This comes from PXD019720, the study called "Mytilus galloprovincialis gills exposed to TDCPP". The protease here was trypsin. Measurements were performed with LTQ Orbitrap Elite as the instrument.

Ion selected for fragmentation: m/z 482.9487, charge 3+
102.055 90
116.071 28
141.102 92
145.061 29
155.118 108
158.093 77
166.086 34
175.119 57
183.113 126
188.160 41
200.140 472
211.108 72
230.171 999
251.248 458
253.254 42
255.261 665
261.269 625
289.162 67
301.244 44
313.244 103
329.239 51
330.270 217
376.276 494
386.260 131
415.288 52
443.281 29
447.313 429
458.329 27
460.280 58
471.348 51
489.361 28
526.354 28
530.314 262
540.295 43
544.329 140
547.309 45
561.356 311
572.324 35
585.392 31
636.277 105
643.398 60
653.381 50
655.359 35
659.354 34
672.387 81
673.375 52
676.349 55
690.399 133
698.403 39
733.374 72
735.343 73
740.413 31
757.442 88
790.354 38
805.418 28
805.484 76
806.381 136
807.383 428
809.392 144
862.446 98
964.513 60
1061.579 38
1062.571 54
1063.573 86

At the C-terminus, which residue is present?
K, lysine.

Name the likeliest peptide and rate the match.
NLK(tmt)GDENAK(tmt) (0.95); (tmt)-ELREENAK(tmt) (0.05)
The evidence is split between these peptides.

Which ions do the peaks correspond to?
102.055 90 immonium E
116.071 28 n/a
141.102 92 n/a
145.061 29 n/a
155.118 108 n/a
158.093 77 n/a
166.086 34 n/a
175.119 57 n/a
183.113 126 n/a
188.160 41 n/a
200.140 472 a2
211.108 72 b2-NH3
230.171 999 tag ion
251.248 458 n/a
253.254 42 n/a
255.261 665 n/a
261.269 625 n/a
289.162 67 n/a
301.244 44 n/a
313.244 103 n/a
329.239 51 n/a
330.270 217 n/a
376.276 494 y1
386.260 131 n/a
415.288 52 n/a
443.281 29 n/a
447.313 429 y2
458.329 27 n/a
460.280 58 n/a
471.348 51 n/a
489.361 28 n/a
526.354 28 n/a
530.314 262 int. K(tmt)GD
540.295 43 n/a
544.329 140 y3-NH3
547.309 45 n/a
561.356 311 y3
572.324 35 n/a
585.392 31 b3
636.277 105 n/a
643.398 60 int. LK(tmt)GD
653.381 50 n/a
655.359 35 n/a
659.354 34 int. K(tmt)GDE
672.387 81 y4-H2O
673.375 52 y4-NH3
676.349 55 n/a
690.399 133 y4
698.403 39 n/a
733.374 72 n/a
735.343 73 n/a
740.413 31 b5-NH3
757.442 88 b5
790.354 38 n/a
805.418 28 y5
805.484 76 n/a
806.381 136 n/a
807.383 428 n/a
809.392 144 n/a
862.446 98 y6
964.513 60 n/a
1061.579 38 n/a
1062.571 54 n/a
1063.573 86 n/a

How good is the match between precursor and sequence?
Referenced to the computed m/z of 482.9487, the error is -0.1 ppm.

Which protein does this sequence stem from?
Uncharacterized protein (MGAL_10B003754, A0A8B6D6S3), residues 176 to 184.